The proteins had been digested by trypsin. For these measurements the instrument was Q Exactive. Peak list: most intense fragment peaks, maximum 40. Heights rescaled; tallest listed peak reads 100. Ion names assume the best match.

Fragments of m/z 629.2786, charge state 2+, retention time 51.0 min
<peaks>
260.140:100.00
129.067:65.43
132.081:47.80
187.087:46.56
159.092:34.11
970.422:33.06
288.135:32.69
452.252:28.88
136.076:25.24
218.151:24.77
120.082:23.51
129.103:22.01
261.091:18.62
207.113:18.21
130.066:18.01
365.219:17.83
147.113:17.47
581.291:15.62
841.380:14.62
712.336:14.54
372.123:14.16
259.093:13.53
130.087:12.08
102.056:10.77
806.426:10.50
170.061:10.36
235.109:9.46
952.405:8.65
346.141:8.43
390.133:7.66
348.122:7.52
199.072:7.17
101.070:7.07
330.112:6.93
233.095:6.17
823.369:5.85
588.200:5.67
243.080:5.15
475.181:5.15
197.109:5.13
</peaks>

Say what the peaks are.
260.140: a2; 159.092: Imm-W; 970.422: y8; 288.135: b2; 452.252: y4; 218.151: y2; 120.082: Imm-F; 129.103: y1-H2O; 261.091: internal EM; 207.113: internal SF-CO; 365.219: y3; 147.113: y1; 581.291: y5; 841.380: y7; 712.336: y6; 372.123: internal EEM-H2O; 259.093: internal EE; 130.087: y1-NH3; 102.056: Imm-E; 235.109: internal SF; 952.405: y8-H2O; 390.133: internal EEM; 348.122: internal MES; 330.112: internal MES-H2O; 233.095: internal EM-CO; 823.369: y7-H2O; 243.080: internal EM-H2O

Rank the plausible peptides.
TWEEMESFAK
ID confidence: 99%

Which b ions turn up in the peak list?
b2.

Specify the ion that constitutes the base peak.
The ion observed at m/z 260.140 is a2. It represents the first 2 residues (TW), charge 1+, minus CO.